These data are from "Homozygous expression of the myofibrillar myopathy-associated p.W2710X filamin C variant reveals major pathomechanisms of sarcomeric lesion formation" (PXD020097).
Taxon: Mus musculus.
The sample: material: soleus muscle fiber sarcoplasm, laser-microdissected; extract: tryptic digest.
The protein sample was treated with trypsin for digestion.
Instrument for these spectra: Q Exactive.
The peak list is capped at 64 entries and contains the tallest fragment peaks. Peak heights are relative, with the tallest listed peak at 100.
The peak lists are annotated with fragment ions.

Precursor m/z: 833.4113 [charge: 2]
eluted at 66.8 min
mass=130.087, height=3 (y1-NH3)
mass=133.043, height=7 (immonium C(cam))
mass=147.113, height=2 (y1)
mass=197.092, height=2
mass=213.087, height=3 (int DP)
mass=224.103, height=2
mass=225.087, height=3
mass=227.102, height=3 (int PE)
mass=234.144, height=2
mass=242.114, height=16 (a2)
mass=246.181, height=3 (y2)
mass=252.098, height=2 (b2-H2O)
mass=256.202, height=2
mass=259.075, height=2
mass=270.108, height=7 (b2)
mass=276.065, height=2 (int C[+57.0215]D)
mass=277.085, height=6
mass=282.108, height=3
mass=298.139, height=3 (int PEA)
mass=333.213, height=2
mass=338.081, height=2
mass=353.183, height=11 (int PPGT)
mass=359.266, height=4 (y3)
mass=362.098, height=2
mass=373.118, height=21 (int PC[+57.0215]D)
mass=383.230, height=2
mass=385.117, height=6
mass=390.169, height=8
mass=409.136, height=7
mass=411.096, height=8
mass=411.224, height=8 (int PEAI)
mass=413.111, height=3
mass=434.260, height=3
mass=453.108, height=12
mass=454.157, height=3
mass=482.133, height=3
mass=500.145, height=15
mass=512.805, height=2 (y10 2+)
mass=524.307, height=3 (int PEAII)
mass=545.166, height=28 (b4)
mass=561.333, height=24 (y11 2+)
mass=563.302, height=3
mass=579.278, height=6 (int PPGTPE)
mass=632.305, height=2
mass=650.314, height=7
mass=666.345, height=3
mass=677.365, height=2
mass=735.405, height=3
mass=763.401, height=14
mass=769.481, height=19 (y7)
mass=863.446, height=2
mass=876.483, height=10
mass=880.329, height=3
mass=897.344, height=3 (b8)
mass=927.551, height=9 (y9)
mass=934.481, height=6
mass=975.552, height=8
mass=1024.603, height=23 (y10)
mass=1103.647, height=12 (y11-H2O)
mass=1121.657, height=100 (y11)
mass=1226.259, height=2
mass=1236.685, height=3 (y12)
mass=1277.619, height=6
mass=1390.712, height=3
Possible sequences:
* [+57.0215]-DPC[+57.0215]DPPGTPEAIIVK	70%